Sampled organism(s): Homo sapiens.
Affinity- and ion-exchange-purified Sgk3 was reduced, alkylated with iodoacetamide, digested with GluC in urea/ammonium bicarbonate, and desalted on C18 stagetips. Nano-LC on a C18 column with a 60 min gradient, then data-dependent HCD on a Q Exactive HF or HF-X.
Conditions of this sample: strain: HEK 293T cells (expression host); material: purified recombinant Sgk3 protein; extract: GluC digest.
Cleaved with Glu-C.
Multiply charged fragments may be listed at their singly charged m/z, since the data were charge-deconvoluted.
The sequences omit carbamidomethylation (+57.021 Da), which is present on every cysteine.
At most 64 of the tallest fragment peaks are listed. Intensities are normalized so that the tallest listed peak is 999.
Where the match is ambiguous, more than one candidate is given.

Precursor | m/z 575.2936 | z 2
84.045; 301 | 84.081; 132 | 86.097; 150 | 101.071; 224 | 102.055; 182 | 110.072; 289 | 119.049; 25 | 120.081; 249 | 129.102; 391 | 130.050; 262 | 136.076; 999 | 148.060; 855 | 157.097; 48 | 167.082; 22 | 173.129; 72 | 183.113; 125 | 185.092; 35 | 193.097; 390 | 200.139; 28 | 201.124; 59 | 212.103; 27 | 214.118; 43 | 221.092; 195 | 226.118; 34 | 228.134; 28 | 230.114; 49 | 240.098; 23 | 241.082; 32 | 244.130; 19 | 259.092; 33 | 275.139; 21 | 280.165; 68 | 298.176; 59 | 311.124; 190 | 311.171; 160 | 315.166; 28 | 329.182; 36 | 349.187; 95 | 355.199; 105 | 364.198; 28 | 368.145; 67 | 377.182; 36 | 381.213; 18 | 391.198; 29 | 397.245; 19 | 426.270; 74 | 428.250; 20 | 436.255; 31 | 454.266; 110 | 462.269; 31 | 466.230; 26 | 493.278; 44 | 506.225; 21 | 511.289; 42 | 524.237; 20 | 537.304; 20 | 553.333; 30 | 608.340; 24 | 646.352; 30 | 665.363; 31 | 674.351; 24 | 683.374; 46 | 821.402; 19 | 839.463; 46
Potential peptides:
1) VTQPSLGVGYE (confident)
Elemental formula: C51H80N12O18
Matched intensity: 80%
Source protein: 5-hydroxymethyl-dUMP N-hydrolase (DNPH1, O43598)
Position in protein: 94-104
Species: Homo sapiens
Order taken from the database: V1-T2, P4-L6
Annotation: Imm-Y = 136.076; y1 = 148.060; internal GV-28 = 129.102; internal GY-28 = 193.097; Imm-E-18 = 84.045; y1-18 = 130.050; Imm-Q = 101.071; internal GY = 221.092; y2 = 311.124; Imm-E = 102.055; b3-18 = 311.171; Imm-L/I = 86.097; b2-18 = 183.113; internal PSLGV = 454.266; internal PSLG = 355.199; a2 = 173.129; internal PSL-18 = 280.165; y3 = 368.145; internal PSL = 298.176; b2 = 201.124; internal TQ = 230.114; internal GV = 157.097; b9 = 839.463; b7 = 683.374; internal GVG = 214.118; internal PSLGVG = 511.289; internal GVGY = 377.182; b3 = 329.182; internal PS = 185.092; internal QP = 226.118; b7-18 = 665.363; internal TQ-18 = 212.103; b6-18 = 608.340; internal PS-18 = 167.082; y5-18 = 506.225; y5 = 524.237; y8 = 821.402